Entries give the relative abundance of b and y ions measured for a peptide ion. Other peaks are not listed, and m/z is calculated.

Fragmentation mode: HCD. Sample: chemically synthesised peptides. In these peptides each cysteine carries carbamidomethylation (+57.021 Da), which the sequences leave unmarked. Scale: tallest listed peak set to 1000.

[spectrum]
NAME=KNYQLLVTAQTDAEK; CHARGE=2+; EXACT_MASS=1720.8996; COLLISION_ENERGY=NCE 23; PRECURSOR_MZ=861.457
|mass|height|label|
|---|---|---|
|863.41|1000|y8+|
|962.48|623|y9+|
|1075.56|623|y10+|
|859.50|588|b7+|
|760.44|451|b6+|
|647.35|339|b5+|
|1188.65|337|y11+|
|762.36|238|y7+|
|347.19|236|y3+|
|1479.77|215|y13+|
|147.11|190|y1+|
|960.55|179|b8+|
|1593.81|145|y14+|
|797.41|137|y14++|
|563.27|119|y5+|
|243.15|117|b2+|
|1375.72|109|b12+|
|1316.71|108|y12+|
|534.27|99|b4+|
|1575.80|97|b14+|
|691.33|92|y6+|
|276.16|85|y2+|
|406.21|81|b3+|
|788.40|79|b14++|
|1159.65|77|b10+|
|462.22|67|y4+|
|1031.59|66|b9+|
|740.39|49|y13++|

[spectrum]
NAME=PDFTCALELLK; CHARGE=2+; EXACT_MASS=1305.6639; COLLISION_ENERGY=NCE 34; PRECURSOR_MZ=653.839
|mass|height|label|
|---|---|---|
|213.09|1000|b2+|
|147.11|647|y1+|
|947.52|382|y8+|
|846.48|380|y7+|
|360.16|337|b3+|
|1209.62|330|y10+|
|260.20|307|y2+|
|1094.59|303|y9+|
|686.44|177|y6+|
|934.40|165|b8+|
|502.32|163|y4+|
|373.28|148|y3+|
|692.27|114|b6+|

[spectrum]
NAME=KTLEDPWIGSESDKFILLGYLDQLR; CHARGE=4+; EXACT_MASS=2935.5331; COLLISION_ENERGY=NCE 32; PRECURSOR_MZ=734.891
|mass|height|label|
|---|---|---|
|864.46|1000|y7+|
|531.29|792|y4+|
|644.37|594|y5+|
|977.52|467|y17++|
|977.54|467|y8+|
|870.44|401|b7+|
|587.30|355|b5+|
|416.26|343|y3+|
|923.96|302|b16++|
|867.42|280|b15++|
|807.44|276|y6+|
|983.52|198|b8+|
|175.12|182|y1+|
|980.51|179|b17++|
|1090.63|123|y9+|
|472.28|90|b4+|
|435.72|89|b7++|
|288.20|84|y2+|
|322.69|84|y5++|
|404.22|83|y6++|
|684.36|70|b6+|
|793.89|57|b14++|
|489.27|50|y8++|
|1065.56|50|b19++|
|1034.06|41|y18++|
|1040.54|35|b9+|
|343.23|31|b3+|
|949.01|30|y16++|
|230.15|29|b2+|
|1203.71|28|y10+|
|492.26|24|b8++|
|432.73|22|y7++|
|739.94|22|y12++|
|520.77|19|b9++|
|840.97|18|y14++|
|1127.57|17|b10+|
|1037.05|16|b18++|
|1147.09|13|b20++|
|1256.62|11|b11+|
|905.49|8|y15++|
|545.82|8|y9++|
|616.31|7|b16+++|
|822.43|7|y21+++|
|564.29|6|b10++|
|672.33|5|b12++|
|342.68|5|b6++|
|172.12|3|b3++|

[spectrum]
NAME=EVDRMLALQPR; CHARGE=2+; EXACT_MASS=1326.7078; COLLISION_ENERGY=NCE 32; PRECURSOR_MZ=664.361
|mass|height|label|
|---|---|---|
|492.79|1000|y8++|
|599.84|421|y10++|
|1056.55|420|b9+|
|828.48|315|y7+|
|584.35|309|y5+|
|272.17|278|y2+|
|697.44|275|y6+|
|928.49|226|b8+|
|815.41|158|b7+|
|175.12|147|y1+|
|513.31|145|y4+|
|400.23|127|y3+|
|500.25|126|b4+|
|550.31|56|y9++|
|744.37|49|b6+|
|229.12|46|b2+|
|1153.60|44|b10+|
|631.29|27|b5+|
|408.21|20|b7++|

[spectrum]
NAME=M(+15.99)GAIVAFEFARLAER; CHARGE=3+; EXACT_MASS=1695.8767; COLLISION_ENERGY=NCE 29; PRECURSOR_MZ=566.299
|mass|height|label|
|---|---|---|
|654.86|1000|y11++|
|711.40|863|y12++|
|605.32|618|y10++|
|276.10|328|b3+|
|205.06|315|b2+|
|775.43|274|y14++|
|746.92|234|y13++|
|569.80|155|y9++|
|389.19|75|b4+|
|175.12|57|y1+|
|431.75|51|y7++|
|496.27|27|y8++|
|488.25|16|b5+|
|559.29|6|b6+|
|358.21|3|y6++|
|706.36|2|b7+|
|304.16|2|y2+|

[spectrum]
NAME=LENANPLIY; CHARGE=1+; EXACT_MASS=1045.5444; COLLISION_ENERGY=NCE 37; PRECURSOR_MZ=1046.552
|mass|height|label|
|---|---|---|
|357.18|1000|b3+|
|243.13|928|b2+|
|295.17|546|y2+|
|428.21|545|b4+|
|542.26|234|b5+|
|639.31|215|b6+|
|505.30|169|y4+|
|182.08|132|y1+|
|752.39|89|b7+|
|408.25|22|y3+|

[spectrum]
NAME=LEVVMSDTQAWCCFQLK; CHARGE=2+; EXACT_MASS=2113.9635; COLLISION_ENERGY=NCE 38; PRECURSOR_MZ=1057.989
|mass|height|label|
|---|---|---|
|243.13|1000|b2+|
|342.20|447|b3+|
|855.39|175|y6+|
|1041.46|134|y7+|
|695.35|124|y5+|
|535.32|88|y4+|
|1112.50|78|y8+|
|260.20|65|y2+|
|441.27|49|b4+|
|1341.61|43|y10+|
|388.26|43|y3+|
|147.11|42|y1+|
|1543.67|29|y12+|
|1240.56|23|y9+|
|1456.63|11|y11+|

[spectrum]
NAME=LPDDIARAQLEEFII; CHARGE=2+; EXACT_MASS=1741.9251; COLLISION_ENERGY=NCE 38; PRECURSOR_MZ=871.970
|mass|height|label|
|---|---|---|
|1351.69|1000|b12+|
|490.76|664|b9++|
|980.52|516|b9+|
|1222.64|427|b11+|
|611.82|383|b11++|
|441.20|338|b4+|
|245.19|275|y2+|
|1498.75|265|b13+|
|676.35|261|b12++|
|1093.60|164|b10+|
|781.42|157|b7+|
|211.14|130|b2+|
|547.30|128|b10++|
|326.17|110|b3+|
|852.46|101|b8+|
|1189.66|100|y10+|
|554.28|75|b5+|
|132.10|69|y1+|
|1532.80|60|y13+|
|1302.74|46|y11+|
|1417.77|43|y12+|
|625.32|36|b6+|
|1629.85|34|y14+|
|1118.62|34|y9+|

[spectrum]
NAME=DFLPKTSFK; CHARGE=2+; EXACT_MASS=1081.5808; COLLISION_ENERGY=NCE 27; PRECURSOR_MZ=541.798
|mass|height|label|
|---|---|---|
|707.41|1000|y6+|
|263.10|603|b2+|
|410.75|234|y7++|
|820.49|156|y7+|
|484.28|125|y8++|
|354.21|116|y6++|
|376.19|101|b3+|
|147.11|49|y1+|
|482.26|36|y4+|
|610.36|27|y5+|
|789.41|17|b7+|
|381.21|16|y3+|
|294.18|15|y2+|
|936.48|14|b8+|
|702.38|6|b6+|
|305.68|3|y5++|

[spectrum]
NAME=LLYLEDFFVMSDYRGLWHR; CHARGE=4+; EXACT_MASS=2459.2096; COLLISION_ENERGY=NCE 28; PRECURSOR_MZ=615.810
|mass|height|label|
|---|---|---|
|660.82|1000|y10++|
|710.35|635|y11++|
|595.30|434|y9++|
|783.89|292|y12++|
|979.45|276|y15++|
|494.27|235|y7++|
|894.46|141|b7+|
|914.93|124|y14++|
|227.18|105|b2+|
|1036.00|79|y16++|
|747.39|71|b6+|
|1041.53|67|b8+|
|857.42|64|y13++|
|551.78|58|y8++|
|522.93|40|y12+++|
|440.88|37|y10+++|
|175.12|35|y1+|
|390.24|32|b3+|
|745.35|27|y17+++|
|503.32|19|b4+|
|473.90|19|y11+++|

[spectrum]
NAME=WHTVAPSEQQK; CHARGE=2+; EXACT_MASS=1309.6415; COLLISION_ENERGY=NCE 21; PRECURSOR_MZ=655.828
|mass|height|label|
|---|---|---|
|987.51|1000|y9+|
|324.15|989|b2+|
|716.36|402|y6+|
|595.30|345|b5+|
|886.46|307|y8+|
|562.79|267|y10++|
|787.39|265|y7+|
|425.19|172|b3+|
|524.26|103|b4+|

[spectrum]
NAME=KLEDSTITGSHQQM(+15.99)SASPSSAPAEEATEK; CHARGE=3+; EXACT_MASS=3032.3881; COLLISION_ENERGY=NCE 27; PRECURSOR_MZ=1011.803
|mass|height|label|
|---|---|---|
|1216.57|1000|y12+|
|874.42|644|y8+|
|909.42|502|b17++|
|1303.60|363|y13+|
|865.90|281|b16++|
|1080.50|211|b21++|
|1032.48|210|y10+|
|486.26|200|b4+|
|713.35|163|b13++|
|945.45|160|y9+|
|786.87|154|b14++|
|649.32|147|b12++|
|1001.44|142|y19++|
|1001.46|142|b19++|
|1124.00|139|y22++|
|448.24|137|y4+|
|1169.58|136|b11+|
|830.39|124|b15++|
|608.79|117|y12++|
|1297.64|116|b12+|
|1461.67|114|y15+|
|577.28|113|y5+|
|888.47|105|b8+|
|1374.64|105|y14+|
|377.20|103|y3+|
|1274.58|99|y25++|
|242.19|94|b2+|
|1396.61|92|y27++|
|1073.47|87|y21++|
|371.23|75|b3+|
|1180.54|65|y23++|
|706.33|60|y6+|
|276.16|59|y2+|
|1119.52|58|y11+|
|1332.09|57|y26++|
|1231.06|56|y24++|
|1044.96|55|y20++|
|147.11|50|y1+|
|652.30|47|y13++|
|674.34|46|b6+|
|777.36|38|y7+|
|1229.06|38|b24++|

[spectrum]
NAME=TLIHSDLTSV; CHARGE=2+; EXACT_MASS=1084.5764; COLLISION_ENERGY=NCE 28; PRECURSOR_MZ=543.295
|mass|height|label|
|---|---|---|
|205.12|1000|y2+|
|780.43|457|b7+|
|881.47|381|b8+|
|118.09|360|y1+|
|667.34|351|b6+|
|465.28|142|b4+|
|968.50|140|b9+|
|215.14|137|b2+|
|552.31|81|b5+|
|871.45|65|y8+|
|306.17|60|y3+|
|441.24|48|b8++|
|758.37|32|y7+|
|484.76|32|b9++|
|390.72|20|b7++|
|334.17|18|b6++|
|328.22|12|b3+|

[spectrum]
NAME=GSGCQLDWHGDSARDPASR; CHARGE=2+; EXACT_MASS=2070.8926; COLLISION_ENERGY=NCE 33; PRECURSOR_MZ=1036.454
|mass|height|label|
|---|---|---|
|430.24|1000|y4+|
|677.82|349|y12++|
|1642.67|189|b15+|
|859.44|112|y8+|
|175.12|86|y1+|
|1213.47|79|b11+|
|1041.42|32|b9+|
|718.28|27|b7+|
|545.27|25|y5+|